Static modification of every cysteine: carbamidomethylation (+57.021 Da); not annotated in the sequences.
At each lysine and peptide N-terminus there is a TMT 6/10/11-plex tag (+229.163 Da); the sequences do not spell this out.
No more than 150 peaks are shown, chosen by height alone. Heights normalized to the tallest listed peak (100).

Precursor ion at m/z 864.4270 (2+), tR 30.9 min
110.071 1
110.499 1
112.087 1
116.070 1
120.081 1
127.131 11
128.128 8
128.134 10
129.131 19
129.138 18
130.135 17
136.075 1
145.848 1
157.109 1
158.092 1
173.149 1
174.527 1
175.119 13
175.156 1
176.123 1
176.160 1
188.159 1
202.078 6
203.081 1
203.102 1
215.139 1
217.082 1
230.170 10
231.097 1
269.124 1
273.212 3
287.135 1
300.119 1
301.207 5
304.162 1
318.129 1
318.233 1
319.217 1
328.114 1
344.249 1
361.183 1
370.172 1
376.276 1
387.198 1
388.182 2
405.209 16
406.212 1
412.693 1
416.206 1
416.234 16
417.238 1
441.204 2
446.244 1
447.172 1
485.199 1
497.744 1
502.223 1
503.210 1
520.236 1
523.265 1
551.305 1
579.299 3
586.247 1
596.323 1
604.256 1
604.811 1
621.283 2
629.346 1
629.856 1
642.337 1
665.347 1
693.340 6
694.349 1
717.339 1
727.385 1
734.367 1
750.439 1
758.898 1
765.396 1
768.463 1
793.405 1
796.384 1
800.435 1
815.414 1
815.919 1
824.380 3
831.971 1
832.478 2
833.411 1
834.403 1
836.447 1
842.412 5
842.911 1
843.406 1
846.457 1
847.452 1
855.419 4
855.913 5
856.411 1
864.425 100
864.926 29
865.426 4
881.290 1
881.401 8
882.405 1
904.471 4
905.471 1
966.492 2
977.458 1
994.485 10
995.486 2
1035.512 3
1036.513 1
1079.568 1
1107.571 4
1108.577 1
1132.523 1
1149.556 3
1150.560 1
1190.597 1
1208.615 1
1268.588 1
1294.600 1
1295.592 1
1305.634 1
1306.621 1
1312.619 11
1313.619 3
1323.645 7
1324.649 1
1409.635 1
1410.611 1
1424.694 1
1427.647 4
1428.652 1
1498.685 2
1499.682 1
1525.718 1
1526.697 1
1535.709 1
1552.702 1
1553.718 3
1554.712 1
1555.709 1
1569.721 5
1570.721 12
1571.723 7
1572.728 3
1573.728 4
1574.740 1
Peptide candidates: {"AN[Deamidated]YNMGLITDTER": "99%"}
Monoisotopic mass: 1726.8399 Da | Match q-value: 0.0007
Assignments: 112.087 = imm(R-NH3), 127.131 = reporter ion, 128.128 = reporter ion, 128.134 = reporter ion, 129.131 = reporter ion, 129.138 = reporter ion, 130.135 = reporter ion, 136.075 = imm(Y), 157.109 = y1-H2O, 158.092 = y1-NH3, 175.119 = y1, 176.123 = y1 13C, 203.102 = int TE-CO, 215.139 = int IT, 217.082 = int TD, 230.170 = tag ion, 231.097 = int TE, 273.212 = a1, 287.135 = y2-NH3, 300.119 = int TDT-H2O, 301.207 = b1, 304.162 = y2, 318.129 = int TDT, 387.198 = y3-H2O, 388.182 = y3-NH3, 405.209 = y3, 406.212 = y3 13C, 416.234 = b2, 417.238 = b2 13C, 447.172 = int TDTE, 502.223 = y4-H2O, 503.210 = y4-NH3, 520.236 = y4, 551.305 = a3, 579.299 = b3, 604.256 = y5-NH3, 621.283 = y5, 665.347 = a4, 693.340 = b4, 694.349 = b4 13C, 717.339 = y6-NH3, 734.367 = y6, 796.384 = a5, 824.380 = b5, 847.452 = y7, 855.419 = precursor-H2O²⁺, 855.913 = precursor-NH3²⁺, 856.411 = precursor-NH3²⁺ 13C, 864.425 = precursor²⁺, 864.926 = precursor²⁺ 13C, 865.426 = precursor²⁺ 13C2, 881.401 = b6, 882.405 = b6 13C, 904.471 = y8, 905.471 = y8 13C, 966.492 = a7, 977.458 = b7-NH3, 994.485 = b7, 995.486 = b7 13C, 1035.512 = y9, 1036.513 = y9 13C, 1079.568 = a8, 1107.571 = b8, 1108.577 = b8 13C, 1132.523 = y10-NH3, 1149.556 = y10, 1150.560 = y10 13C, 1190.597 = b9-H2O, 1208.615 = b9, 1294.600 = y11-H2O, 1295.592 = y11-NH3, 1305.634 = b10-H2O, 1306.621 = b10-NH3, 1312.619 = y11, 1313.619 = y11 13C, 1323.645 = b10, 1324.649 = b10 13C, 1409.635 = y12-H2O, 1410.611 = y12-NH3, 1424.694 = b11, 1427.647 = y12, 1428.652 = y12 13C

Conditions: Sample species: Chryseobacterium sp. P567. Sample details: strain: WX1; material: cells; time: 24 h; medium: doxycycline degradation medium. Cleaved with trypsin. The measurements used Orbitrap Exploris 480 as the mass spectrometer and HCD for fragmentation.